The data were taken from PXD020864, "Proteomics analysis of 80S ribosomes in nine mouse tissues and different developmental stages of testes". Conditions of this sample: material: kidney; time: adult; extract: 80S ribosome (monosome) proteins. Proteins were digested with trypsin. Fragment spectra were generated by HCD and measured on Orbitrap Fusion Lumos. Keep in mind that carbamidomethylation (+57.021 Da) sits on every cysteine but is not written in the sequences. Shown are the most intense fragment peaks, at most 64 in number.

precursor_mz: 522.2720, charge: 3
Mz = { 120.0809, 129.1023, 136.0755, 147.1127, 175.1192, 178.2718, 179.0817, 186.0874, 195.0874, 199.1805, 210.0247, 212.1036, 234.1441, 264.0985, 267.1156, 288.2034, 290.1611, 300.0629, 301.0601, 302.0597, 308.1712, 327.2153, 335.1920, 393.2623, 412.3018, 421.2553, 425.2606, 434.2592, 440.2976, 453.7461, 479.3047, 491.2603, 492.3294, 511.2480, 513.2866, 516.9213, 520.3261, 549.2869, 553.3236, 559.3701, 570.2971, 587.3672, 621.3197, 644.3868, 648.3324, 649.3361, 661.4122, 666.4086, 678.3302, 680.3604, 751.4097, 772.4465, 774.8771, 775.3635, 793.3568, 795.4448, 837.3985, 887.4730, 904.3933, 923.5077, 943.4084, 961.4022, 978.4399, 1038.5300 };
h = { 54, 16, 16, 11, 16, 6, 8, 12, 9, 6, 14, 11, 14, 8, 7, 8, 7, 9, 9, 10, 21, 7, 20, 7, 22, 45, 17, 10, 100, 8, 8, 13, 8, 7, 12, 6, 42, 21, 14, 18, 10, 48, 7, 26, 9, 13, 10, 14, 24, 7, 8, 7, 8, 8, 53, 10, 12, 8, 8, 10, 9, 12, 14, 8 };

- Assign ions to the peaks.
  y1 +K = 147.1127, y2 +S = 234.1441, y3 +T = 335.1920, y4 +V = 434.2592, y5 +D = 549.2869, y6 +E = 678.3302, y7 +D = 793.3568, y9 +GQ = 978.4399, b3 +RIG = 327.2153, b4 +I = 440.2976, b5 +F = 587.3672, b6 +G = 644.3868, b7 +Q = 772.4465, b8 +D = 887.4730, y1-H2O = 129.1023, y8-NH3 = 904.3933, y9-NH3 = 961.4022, a4 = 412.3018, a5 = 559.3701, internal-GQ = 186.0874, imm. F = 120.0809

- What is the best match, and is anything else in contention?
  RIGIFGQDEDVTSK (confidence 0.99)

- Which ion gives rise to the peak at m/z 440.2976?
  That's b4 at m/z 440.2976, in other words the first 4 residues (RIGI), charge 1+.

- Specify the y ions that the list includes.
  y1, y2, y3, y4, y5, y6, y7 and y9.